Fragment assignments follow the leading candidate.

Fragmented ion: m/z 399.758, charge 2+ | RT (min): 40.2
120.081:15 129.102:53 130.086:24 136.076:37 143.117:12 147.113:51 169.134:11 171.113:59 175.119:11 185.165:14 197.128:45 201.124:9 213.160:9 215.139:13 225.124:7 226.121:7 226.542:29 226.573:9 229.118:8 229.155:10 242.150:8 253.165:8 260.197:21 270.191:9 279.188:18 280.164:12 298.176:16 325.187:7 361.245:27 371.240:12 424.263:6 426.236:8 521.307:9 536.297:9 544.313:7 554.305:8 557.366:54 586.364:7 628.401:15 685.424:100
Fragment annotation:
- 147.113: y1
- 260.197: y2
- 361.245: y3
- 557.366: y5
- 279.188: y5²⁺
- 628.401: y6
- 685.424: y7
- 171.113: b2
- 242.150: b3
- 129.102: y1-H2O
- 130.086: y1-NH3
- 521.307: b6-H2O
- 143.117: a2
- 169.134: internal-PV-CO
- 197.128: internal-PV
- 201.124: internal-VT
- 215.139: internal-TL
- 226.121: internal-GAP
- 280.164: internal-PVT-H2O
- 298.176: internal-PVT
- 325.187: internal-GAPV
Rank 1: IGAPVTLK
Probability: 99%
Alternatives: none close
Chemical formula: C37H67N9O10; Monoisotopic mass: 797.5011 Da; Share of listed intensity explained: 72%; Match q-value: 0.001; Order taken from the database: P4-V5

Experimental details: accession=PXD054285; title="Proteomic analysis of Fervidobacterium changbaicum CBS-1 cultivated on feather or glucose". Source species: Fervidobacterium changbaicum. Experimental condition: strain: CBS-1; genome: CP026721. Digestion of the proteins employed trypsin. Acquisition instrument: Orbitrap Exploris 480.